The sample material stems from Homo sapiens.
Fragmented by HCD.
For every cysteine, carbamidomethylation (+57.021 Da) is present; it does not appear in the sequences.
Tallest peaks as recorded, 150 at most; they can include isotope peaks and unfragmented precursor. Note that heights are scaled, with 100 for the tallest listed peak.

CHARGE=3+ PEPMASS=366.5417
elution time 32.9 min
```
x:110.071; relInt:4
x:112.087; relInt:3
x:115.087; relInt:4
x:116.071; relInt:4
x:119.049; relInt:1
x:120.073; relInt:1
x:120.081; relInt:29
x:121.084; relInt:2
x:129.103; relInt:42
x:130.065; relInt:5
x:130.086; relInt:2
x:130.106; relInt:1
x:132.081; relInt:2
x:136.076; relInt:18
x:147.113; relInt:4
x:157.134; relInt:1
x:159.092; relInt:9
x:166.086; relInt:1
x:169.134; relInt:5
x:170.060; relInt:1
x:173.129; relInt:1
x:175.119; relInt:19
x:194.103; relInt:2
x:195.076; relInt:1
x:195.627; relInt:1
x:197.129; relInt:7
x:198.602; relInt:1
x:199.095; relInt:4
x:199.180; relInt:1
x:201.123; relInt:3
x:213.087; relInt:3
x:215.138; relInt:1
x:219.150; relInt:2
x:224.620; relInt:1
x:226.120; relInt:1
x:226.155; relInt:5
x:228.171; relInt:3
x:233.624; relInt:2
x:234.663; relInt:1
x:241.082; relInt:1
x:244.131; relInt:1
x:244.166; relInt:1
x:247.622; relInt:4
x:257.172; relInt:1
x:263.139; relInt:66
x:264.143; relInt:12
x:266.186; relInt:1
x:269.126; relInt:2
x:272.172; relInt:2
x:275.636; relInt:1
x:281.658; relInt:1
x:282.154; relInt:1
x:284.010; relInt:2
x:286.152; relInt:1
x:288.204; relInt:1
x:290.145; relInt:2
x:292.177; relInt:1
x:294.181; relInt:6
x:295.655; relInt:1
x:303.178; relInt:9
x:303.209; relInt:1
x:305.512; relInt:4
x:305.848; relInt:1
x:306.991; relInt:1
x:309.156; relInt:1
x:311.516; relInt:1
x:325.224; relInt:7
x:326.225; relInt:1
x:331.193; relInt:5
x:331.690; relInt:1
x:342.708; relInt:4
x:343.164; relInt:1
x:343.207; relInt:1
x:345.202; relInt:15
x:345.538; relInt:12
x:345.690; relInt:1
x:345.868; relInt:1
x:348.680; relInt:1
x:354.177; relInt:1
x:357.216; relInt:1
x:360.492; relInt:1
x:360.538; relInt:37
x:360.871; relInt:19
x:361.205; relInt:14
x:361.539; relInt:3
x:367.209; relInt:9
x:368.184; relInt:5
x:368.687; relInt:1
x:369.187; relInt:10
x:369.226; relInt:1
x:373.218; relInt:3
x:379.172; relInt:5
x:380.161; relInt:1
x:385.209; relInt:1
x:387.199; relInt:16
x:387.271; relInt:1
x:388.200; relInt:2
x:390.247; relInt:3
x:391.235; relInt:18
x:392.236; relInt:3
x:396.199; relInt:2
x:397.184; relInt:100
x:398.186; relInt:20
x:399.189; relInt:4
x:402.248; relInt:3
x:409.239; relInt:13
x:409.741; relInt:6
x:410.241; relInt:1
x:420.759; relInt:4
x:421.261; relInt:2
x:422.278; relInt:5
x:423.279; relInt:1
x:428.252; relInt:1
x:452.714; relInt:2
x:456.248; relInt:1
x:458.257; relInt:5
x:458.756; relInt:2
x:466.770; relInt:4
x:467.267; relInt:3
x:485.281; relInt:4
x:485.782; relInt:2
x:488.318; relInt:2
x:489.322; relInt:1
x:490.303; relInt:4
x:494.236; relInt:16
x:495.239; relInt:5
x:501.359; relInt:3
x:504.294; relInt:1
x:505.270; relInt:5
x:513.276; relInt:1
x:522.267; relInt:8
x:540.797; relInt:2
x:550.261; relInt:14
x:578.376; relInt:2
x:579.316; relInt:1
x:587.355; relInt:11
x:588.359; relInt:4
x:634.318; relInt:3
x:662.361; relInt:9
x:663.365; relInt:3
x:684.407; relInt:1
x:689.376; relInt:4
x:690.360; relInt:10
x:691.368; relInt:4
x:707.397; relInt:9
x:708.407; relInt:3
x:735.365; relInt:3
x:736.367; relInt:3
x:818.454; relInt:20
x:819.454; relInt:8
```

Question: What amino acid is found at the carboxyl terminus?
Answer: F (phenylalanine).

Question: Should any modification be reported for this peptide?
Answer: None.

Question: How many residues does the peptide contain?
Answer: It has 9 residues.

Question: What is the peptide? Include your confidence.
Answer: QERPPVKPF
Est. probability: 99%

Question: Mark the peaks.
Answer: y1 166.086, y2 263.139, y3 391.235, y4 490.303, y5 587.355, y5^2 294.181, y6 684.407, y6^2 342.708, y7^2 420.759, y8^2 485.281, b8^2 466.770, b2-17 241.082, b3-18 396.199, b3-17 397.184, b3-18^2 198.602, b3-17^2 199.095, b4-17 494.236, b4-17^2 247.622, b5-18^2 295.655, b6-18 689.376, b6-17 690.360, b7-17 818.454, b7-18^2 409.239, b8-17^2 458.257, p-18^3 360.538, internal-PV-28 169.134, internal-PV 197.129, internal-KP 226.155, internal-VK 228.171, internal-ER 286.152, internal-PVK 325.224, internal-PPVK 422.278, imm R-17 112.087, imm F 120.081, imm F 13C 121.084, y2 13C 264.143, internal-PVK 13C 326.225, y6^2 13C 343.207, p-18^3 13C 360.871, p-18^3 13C2 361.205, p-18^3 13C3 361.539, y3 13C 392.236, b3-17 13C 398.186, b3-17 13C2 399.189, b7-18^2 13C 409.741, b7-18^2 13C2 410.241, y7^2 13C 421.261, internal-PPVK 13C 423.279, b8-17^2 13C 458.756, y8^2 13C 485.782, b4-17 13C 495.239, y5 13C 588.359, b6-17 13C 691.368, b7-17 13C 819.454

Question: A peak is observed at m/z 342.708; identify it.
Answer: Assignment for m/z 342.708: y6^2, i.e. the last 6 residues (PPVKPF), charge 2+.